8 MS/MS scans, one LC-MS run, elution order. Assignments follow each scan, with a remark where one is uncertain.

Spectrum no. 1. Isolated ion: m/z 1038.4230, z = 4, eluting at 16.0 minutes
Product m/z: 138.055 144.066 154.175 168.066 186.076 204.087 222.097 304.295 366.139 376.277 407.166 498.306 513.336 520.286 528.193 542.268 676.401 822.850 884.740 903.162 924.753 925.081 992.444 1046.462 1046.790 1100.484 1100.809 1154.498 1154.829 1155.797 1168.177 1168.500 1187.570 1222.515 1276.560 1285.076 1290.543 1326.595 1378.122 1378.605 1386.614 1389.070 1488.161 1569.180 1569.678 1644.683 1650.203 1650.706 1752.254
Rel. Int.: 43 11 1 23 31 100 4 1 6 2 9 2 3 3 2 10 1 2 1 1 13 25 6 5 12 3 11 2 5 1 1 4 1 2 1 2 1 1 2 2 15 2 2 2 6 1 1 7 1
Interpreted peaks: y1 376.277; y2 513.336; y3 676.401; y7 1187.570; y10 1644.683; y10++ 822.850; y6-NH3++ 542.268; oxonium HexNAc fragment 138.055; oxonium HexNAc fragment 144.066; oxonium HexNAc-2H2O 168.066; oxonium HexNAc-H2O 186.076; oxonium HexNAc 204.087; oxonium HexHexNAc 366.139; oxonium Hex2HexNAc 528.193; Y1+++ 924.753; Y2+++ 992.444; Y3+++ 1046.462; Y4+++ 1100.484; Y5+++ 1154.498; Y0++ 1285.076; Y1++ 1386.614; Y2++ 1488.161; Y3++ 1569.180; Y4++ 1650.203; Y1+++ 13C 925.081; Y3+++ 13C 1046.790; Y4+++ 13C 1100.809; Y5+++ 13C 1154.829; Y3++ 13C 1569.678
Ranked matches:
1. (tmt)-VEN(HexNAc3Hex6)HTDC(cam)HC(cam)STC(cam)YYHK(tmt) | strong, 90%
Molecular formula: C162[13C]8H262N32[15N]2O79S3 | Protein's organism: Rattus norvegicus | Precursor neutral mass: 4149.663 Da

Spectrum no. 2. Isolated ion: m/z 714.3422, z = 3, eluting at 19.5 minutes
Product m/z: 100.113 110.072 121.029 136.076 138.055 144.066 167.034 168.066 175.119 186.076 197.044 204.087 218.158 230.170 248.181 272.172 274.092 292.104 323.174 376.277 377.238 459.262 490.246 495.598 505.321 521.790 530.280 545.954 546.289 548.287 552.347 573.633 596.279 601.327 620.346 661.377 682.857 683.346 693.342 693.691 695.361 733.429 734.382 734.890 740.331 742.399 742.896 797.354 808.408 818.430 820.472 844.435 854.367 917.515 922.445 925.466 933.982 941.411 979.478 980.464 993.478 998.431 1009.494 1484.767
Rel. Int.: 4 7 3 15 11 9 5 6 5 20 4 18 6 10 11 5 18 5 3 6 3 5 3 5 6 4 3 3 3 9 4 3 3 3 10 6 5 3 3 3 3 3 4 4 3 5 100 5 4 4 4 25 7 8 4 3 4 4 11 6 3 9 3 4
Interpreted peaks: y1 175.119; y2 272.172; y6 695.361; y10 1009.494; b1 377.238; b5 661.377; oxonium HexNAc fragment 138.055; oxonium HexNAc fragment 144.066; oxonium HexNAc-2H2O 168.066; oxonium HexNAc-H2O 186.076; oxonium HexNAc 204.087; oxonium NeuAc-H2O 274.092; oxonium NeuAc 292.104; Y0+++ 495.598; Y0++ 742.896; Y1++ 844.435; Y0 1484.767; immonium H 110.072; whole tag 230.170
Ranked matches:
1. (tmt)-FVGGAENT(O-HexNAc1Hex1NeuAc1)AHPR | strong, 90%
Molecular formula: C87[13C]4H142N21[15N]O37 | Protein's organism: Rattus norvegicus | Precursor neutral mass: 2140.005 Da

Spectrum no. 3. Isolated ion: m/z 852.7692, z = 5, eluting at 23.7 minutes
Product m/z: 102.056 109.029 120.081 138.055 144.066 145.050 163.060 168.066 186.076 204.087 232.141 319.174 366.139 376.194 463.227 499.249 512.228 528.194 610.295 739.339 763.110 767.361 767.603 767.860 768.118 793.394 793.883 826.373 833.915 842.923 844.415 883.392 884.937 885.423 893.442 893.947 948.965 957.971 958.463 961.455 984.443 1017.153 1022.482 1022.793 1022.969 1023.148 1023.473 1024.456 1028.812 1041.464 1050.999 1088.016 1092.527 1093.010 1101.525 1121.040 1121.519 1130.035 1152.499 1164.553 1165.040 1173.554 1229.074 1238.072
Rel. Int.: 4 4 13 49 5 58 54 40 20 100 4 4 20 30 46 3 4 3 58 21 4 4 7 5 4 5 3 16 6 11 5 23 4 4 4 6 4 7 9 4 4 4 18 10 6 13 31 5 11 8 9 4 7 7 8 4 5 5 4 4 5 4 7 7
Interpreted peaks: nothing assigned
Ranked matches: none found
Precursor neutral mass: 4258.810 Da

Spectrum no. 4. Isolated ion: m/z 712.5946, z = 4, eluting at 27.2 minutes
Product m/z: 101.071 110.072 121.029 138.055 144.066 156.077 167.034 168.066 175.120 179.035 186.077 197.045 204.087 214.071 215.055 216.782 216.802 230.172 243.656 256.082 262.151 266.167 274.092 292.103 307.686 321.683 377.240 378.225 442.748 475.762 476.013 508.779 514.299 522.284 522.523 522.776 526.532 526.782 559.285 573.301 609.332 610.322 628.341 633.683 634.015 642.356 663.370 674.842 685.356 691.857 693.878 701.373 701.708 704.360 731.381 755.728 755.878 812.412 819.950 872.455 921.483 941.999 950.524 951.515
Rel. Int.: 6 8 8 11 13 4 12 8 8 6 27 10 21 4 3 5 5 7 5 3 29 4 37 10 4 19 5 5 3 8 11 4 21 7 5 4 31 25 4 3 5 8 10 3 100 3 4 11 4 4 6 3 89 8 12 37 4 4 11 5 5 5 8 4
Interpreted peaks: y1 175.120; y2 262.151; y5 559.285; y9++ 508.779; y10++ 573.301; y12++ 693.878; b1 377.240; b2 514.299; b3 642.356; b3++ 321.683; b4++ 378.225; b5++ 442.748; b12++ 819.950; y12-NH3++ 685.356; oxonium HexNAc fragment 138.055; oxonium HexNAc fragment 144.066; oxonium HexNAc-2H2O 168.066; oxonium HexNAc-H2O 186.077; oxonium HexNAc 204.087; oxonium NeuAc-H2O 274.092; oxonium NeuAc 292.103; Y0++++ 475.762; Y1++++ 526.532; Y0+++ 634.015; Y1+++ 701.708; Y0++ 950.524; immonium Q 101.071; immonium H 110.072; whole tag 230.172; Y0++++ 13C 476.013; Y1++++ 13C 526.782
Ranked matches:
1. (tmt)-FHQLESTLRPAESR + O-linked sugar of composition HexNAc1Hex1NeuAc2 (+947.323 Da) (site open) | strong, 90%
Precursor neutral mass: 2846.349 Da

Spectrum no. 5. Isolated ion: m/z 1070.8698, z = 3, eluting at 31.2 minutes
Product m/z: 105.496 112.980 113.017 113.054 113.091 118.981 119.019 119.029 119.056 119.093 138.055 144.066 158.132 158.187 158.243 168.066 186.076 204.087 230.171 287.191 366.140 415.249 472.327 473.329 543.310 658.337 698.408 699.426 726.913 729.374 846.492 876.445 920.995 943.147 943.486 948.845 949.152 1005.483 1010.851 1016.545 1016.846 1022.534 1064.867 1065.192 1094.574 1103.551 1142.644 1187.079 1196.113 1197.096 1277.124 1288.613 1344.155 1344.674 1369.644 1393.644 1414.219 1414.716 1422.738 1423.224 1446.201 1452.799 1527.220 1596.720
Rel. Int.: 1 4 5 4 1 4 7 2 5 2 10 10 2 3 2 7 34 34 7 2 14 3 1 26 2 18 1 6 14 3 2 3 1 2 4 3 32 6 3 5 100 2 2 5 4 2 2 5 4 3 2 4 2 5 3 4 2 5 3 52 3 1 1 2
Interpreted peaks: y2 473.329; y4 699.426; y5 846.492; y8 1142.644; y10++ 698.408; y11++ 726.913; y15++ 920.995; y18++ 1094.574; b1 287.191; b2 415.249; b3 543.310; b4 658.337; b5 729.374; b6 876.445; b7 1005.483; b11 1393.644; b20++ 1187.079; oxonium HexNAc fragment 138.055; oxonium HexNAc fragment 144.066; oxonium HexNAc-2H2O 168.066; oxonium HexNAc-H2O 186.076; oxonium HexNAc 204.087; oxonium HexHexNAc 366.140; Y0+++ 949.152; Y1+++ 1016.846; Y0++ 1423.224; whole tag 230.171
Ranked matches:
1. (tmt)-GQQDAFEGTTEGPRPQAFPEPK(tmt) plus O-linked sugar of composition HexNAc1Hex1 (+365.132 Da), site not determined | strong, 90%
Precursor neutral mass: 3209.588 Da

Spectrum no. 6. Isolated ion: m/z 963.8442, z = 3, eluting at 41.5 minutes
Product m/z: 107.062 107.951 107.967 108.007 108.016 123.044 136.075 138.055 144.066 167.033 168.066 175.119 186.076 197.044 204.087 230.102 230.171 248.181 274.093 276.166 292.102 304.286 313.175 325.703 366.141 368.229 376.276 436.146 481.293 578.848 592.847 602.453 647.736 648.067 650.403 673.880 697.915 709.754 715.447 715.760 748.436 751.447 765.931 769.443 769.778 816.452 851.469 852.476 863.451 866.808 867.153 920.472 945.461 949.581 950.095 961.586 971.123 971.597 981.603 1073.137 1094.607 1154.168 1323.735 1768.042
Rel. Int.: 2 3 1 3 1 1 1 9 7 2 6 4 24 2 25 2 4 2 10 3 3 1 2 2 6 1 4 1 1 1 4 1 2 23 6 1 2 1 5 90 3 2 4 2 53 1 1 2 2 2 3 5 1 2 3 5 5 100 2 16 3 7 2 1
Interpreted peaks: nothing assigned
Ranked matches: unassigned
Precursor neutral mass: 2888.511 Da

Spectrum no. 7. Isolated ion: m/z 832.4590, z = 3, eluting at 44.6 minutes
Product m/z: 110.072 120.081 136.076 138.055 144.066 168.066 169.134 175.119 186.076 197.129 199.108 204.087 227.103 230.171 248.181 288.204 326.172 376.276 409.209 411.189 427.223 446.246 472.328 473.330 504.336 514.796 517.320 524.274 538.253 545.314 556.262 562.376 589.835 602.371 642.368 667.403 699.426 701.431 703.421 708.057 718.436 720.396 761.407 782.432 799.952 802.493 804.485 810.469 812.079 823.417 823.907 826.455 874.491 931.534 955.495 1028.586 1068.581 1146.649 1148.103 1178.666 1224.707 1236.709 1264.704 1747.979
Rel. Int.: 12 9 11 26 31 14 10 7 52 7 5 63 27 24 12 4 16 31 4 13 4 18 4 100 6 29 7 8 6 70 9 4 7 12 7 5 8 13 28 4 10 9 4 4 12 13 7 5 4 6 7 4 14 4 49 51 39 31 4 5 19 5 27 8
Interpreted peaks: y1 376.276; y2 473.330; y3 602.371; y4 703.421; y5 802.493; y6 931.534; y7 1028.586; y7++ 514.796; y9 1224.707; y14 1747.979; y14++ 874.491; b2 446.246; b3 545.314; b4 642.368; b7 955.495; b8 1068.581; b10 1264.704; a3 517.320; a10 1236.709; oxonium HexNAc fragment 138.055; oxonium HexNAc fragment 144.066; oxonium HexNAc-2H2O 168.066; oxonium HexNAc-H2O 186.076; oxonium HexNAc 204.087; Y0++ 1146.649; VP-CO internal 169.134; VP internal 197.129; PT internal 199.108; PE internal 227.103; EVP internal 326.172; PPTD internal 411.189; PTDI internal 427.223; PPTDI internal 524.274; PEVTE internal 556.262; whole tag 230.171
Ranked matches:
1. (tmt)-SEVPPTDIPVPEVTEPK(tmt) with O-linked sugar of composition HexNAc1 (+203.079 Da) (unlocalised) | strong, 90%
Precursor neutral mass: 2494.355 Da

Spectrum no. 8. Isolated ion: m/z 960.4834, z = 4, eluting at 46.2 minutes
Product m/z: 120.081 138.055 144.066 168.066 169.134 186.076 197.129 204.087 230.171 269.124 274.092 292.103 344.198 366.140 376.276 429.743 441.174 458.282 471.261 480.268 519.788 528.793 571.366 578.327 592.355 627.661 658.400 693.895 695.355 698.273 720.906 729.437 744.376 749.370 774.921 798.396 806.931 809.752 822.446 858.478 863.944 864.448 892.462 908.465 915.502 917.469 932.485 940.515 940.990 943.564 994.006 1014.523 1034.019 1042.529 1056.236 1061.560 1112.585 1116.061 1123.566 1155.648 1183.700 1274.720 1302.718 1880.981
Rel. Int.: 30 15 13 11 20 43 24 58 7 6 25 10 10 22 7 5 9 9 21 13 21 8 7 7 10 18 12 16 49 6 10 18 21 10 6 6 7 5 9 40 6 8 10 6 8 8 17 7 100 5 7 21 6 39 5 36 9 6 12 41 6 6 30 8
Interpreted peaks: y1 376.276; y8 1183.700; y8++ 592.355; y10++ 720.906; y12++ 806.931; y13++ 863.944; y14++ 892.462; y15 1880.981; y15++ 940.990; y15+++ 627.661; y16++ 1014.523; y18++ 1112.585; b2 458.282; b3 571.366; b4 658.400; b5 729.437; b6 858.478; b9 1155.648; b10 1302.718; a10 1274.720; oxonium HexNAc fragment 138.055; oxonium HexNAc fragment 144.066; oxonium HexNAc-2H2O 168.066; oxonium HexNAc-H2O 186.076; oxonium HexNAc 204.087; oxonium NeuAc-H2O 274.092; oxonium NeuAc 292.103; oxonium HexHexNAc 366.140; Y0+++ 1061.560; PV-CO internal 169.134; PV internal 197.129; PGN internal 269.124; PVF internal 344.198; PGNGD internal 441.174; immonium F 120.081; whole tag 230.171; y13++ 13C 864.448
Ranked matches:
1. (tmt)-LDLSAETPVFPGNGDEQPLTENPRK(tmt) + O-linked sugar of composition HexNAc1Hex1NeuAc1 (+656.228 Da) (site open) | strong, 90%
Precursor neutral mass: 3837.904 Da

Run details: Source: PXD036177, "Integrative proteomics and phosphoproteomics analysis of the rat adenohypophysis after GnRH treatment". The sample comes from Rattus norvegicus. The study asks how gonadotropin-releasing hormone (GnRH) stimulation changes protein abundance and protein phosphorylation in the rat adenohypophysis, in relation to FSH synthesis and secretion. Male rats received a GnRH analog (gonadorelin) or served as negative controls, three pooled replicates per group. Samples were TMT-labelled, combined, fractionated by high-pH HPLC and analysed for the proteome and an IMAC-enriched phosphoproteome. The sample: material: adenohypophysis; multiplexed conditions: negative control and GnRH (gonadorelin) treated. The protein sample was treated with trypsin for digestion. The mass spectrometer used was Q Exactive HF, with HCD as the fragmentation method.